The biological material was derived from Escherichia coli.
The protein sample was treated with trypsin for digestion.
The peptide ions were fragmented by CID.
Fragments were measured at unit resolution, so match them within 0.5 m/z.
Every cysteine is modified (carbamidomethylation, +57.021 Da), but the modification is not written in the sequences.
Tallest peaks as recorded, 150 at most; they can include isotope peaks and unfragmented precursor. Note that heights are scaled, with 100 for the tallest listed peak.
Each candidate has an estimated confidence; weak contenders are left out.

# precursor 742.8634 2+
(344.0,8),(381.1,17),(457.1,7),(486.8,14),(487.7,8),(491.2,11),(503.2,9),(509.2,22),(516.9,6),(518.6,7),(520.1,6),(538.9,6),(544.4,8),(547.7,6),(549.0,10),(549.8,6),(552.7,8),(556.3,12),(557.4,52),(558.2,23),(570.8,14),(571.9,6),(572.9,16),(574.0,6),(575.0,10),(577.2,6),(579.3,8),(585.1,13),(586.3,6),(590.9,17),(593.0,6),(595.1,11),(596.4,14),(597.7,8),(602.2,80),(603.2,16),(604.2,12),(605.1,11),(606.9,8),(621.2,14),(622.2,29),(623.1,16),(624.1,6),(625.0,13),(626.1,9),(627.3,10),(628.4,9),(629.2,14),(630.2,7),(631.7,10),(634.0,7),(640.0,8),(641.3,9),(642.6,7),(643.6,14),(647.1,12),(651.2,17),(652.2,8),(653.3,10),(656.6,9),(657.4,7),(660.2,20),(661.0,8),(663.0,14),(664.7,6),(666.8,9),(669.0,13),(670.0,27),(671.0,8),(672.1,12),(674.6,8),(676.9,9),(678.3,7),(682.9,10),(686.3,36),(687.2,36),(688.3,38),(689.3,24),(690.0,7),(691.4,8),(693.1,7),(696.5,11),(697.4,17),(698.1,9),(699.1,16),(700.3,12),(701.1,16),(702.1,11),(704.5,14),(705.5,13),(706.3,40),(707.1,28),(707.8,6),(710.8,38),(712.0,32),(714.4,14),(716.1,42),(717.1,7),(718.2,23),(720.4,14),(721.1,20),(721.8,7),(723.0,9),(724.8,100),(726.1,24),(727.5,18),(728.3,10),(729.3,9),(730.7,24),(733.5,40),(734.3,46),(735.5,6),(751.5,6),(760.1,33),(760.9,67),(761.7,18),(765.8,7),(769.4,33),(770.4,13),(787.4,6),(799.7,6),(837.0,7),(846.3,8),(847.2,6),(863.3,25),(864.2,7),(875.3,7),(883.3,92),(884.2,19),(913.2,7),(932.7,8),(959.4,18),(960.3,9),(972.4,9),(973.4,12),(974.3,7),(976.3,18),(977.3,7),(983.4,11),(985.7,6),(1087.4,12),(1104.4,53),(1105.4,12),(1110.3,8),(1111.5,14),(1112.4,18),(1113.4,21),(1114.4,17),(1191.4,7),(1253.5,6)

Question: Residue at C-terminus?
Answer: Residue: phenylalanine (F).

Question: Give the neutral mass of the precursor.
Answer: From (m/z − 1.00728) × 2 we get 1483.712 Da.

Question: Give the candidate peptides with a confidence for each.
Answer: LNQM[Oxidation]VNFLQSQF (confidence 99%)

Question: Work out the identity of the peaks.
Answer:
381.1: y3 +SQF
509.2: y4 +Q
622.2: y5 +L
769.4: y6 +F
883.3: y7 +N
503.2: b4
602.2: b5 +V
716.1: b6 +N
863.3: b7 +F
976.3: b8 +L
1104.4: b9 +Q
1191.4: b10 +S
491.2: y4-H2O
1112.4: y9-NH3
585.1: b5-NH3
959.4: b8-NH3
1087.4: b9-NH3
733.5: parent-H2O^2
586.3: b5-NH3 13C
603.2: b5 13C
717.1: b6 13C
770.4: y6 13C
864.2: b7 13C
884.2: y7 13C
960.3: b8-NH3 13C
977.3: b8 13C
1105.4: b9 13C

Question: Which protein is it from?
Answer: GTP pyrophosphokinase (relA, P0AG22), residues 553 to 564.